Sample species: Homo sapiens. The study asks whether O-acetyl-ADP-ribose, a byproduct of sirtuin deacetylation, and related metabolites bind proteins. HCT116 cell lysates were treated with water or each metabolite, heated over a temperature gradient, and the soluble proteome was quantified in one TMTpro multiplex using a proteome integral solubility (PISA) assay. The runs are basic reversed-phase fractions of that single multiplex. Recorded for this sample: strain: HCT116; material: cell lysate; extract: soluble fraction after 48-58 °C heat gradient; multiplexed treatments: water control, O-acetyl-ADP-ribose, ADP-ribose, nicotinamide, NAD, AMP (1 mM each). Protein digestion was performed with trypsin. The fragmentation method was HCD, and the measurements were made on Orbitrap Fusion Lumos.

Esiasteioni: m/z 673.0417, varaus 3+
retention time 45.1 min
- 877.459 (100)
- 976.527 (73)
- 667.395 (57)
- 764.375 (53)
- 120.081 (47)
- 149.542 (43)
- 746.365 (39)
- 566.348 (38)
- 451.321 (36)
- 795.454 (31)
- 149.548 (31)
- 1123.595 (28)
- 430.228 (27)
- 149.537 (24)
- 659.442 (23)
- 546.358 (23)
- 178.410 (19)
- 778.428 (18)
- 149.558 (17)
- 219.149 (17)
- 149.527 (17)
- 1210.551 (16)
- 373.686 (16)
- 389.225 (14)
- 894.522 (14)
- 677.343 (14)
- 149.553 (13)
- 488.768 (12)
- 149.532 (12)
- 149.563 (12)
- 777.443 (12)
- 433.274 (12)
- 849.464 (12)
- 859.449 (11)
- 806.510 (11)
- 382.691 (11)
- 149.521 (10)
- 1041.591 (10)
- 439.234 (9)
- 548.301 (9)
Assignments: {"451.321": "y(1)", "566.348": "y(2)", "667.395": "y(3)", "795.454": "y(4)", "894.522": "y(5)", "1041.591": "y(6)", "548.301": "b(2)", "677.343": "b(3)", "764.375": "b(4)", "877.459": "b(5)", "976.527": "b(6)", "1123.595": "b(7)", "777.443": "y(4)-H2O", "778.428": "y(4)-NH3", "389.225": "y(4)-H2O^2", "746.365": "b(4)-H2O", "859.449": "b(5)-H2O", "849.464": "a(5)", "120.081": "immonium F"}
Peptide candidates:
1. (tmtpro)-NEESLVFVQTDK(tmtpro) (prob. 99%)
Mods: a TMTpro tag on the N-terminus and a TMTpro tag on K12
Calculated monoisotopic mass: 2016.1025 Da
Intensity explained: 62%
Cleavages seen: 10 of 11
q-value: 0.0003
From protein: Alpha-2-macroglobulin (A2M, Q7SIH1)
Protein's organism: Bos taurus
Residues the ladder does not order: N1-E2